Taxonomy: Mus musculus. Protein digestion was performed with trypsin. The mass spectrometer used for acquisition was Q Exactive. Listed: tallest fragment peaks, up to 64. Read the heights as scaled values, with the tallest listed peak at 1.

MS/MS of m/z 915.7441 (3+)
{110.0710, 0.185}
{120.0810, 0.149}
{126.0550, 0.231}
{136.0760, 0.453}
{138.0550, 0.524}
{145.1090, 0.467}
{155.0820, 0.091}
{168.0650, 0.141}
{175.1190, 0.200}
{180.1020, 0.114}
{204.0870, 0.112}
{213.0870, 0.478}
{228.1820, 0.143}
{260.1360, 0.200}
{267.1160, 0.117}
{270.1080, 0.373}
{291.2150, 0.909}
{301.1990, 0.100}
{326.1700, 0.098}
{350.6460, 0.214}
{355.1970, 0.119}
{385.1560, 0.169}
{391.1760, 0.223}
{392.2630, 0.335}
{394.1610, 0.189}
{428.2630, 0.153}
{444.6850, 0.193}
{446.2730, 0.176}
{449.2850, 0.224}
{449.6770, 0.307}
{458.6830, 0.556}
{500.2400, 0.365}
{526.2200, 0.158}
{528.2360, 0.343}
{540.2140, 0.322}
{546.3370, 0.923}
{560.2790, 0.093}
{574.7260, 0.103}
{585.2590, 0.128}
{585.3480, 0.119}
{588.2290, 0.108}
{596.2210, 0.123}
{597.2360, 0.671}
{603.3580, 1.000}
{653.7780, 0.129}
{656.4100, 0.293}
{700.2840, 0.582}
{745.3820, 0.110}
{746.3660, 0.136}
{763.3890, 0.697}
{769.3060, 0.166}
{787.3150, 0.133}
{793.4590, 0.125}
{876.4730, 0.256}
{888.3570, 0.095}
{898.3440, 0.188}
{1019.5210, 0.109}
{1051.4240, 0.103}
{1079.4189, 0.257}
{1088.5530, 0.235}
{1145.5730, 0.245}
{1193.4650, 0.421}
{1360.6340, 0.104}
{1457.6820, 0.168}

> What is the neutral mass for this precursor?
The m/z less the proton mass (1.00728), all multiplied by 3, is 2744.210 Da.

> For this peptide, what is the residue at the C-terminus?
Residue: lysine (K).

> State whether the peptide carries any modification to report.
Yes, namely an iTRAQ 4-plex tag on the N-terminus, oxidation on M11, carbamidomethylation on C17 and an iTRAQ 4-plex tag on K22.

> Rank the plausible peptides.
(+144.10)-DMHGDSEYNIM(+15.99)FGPDIC(+57.02)GPGTK(+144.10)
Confidence in the match: 99%

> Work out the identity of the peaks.
291.2150 y1
392.2630 y2
449.2850 y3
546.3370 y4
603.3580 y5
763.3890 y6
876.4730 y7
1088.5530 y9
1145.5730 y10
260.1360 b1
391.1760 b2
528.2360 b3
585.2590 b4
700.2840 b5
350.6460 b5^2
787.3150 b6
394.1610 b6^2
458.6830 b7^2
1079.4189 b8
540.2140 b8^2
1193.4650 b9
597.2360 b9^2
653.7780 b10^2
585.3480 y5-H2O
745.3820 y6-H2O
746.3660 y6-NH3
769.3060 b6-H2O
385.1560 b6-H2O^2
898.3440 b7-H2O
449.6770 b7-H2O^2
588.2290 b9-H2O^2
500.2400 a3
1051.4240 a8
155.0820 int GP
213.0870 int PD
270.1080 int GPD
326.1700 int PDI
110.0710 imm. H
120.0810 imm. F
136.0760 imm. Y
145.1090 tag ion

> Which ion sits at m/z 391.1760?
At m/z 391.1760: b2, corresponding to the first 2 residues (DM), charge 1+.

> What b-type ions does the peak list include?
b1, b2, b3, b4, b5, b6, b7, b8, b9 and b10.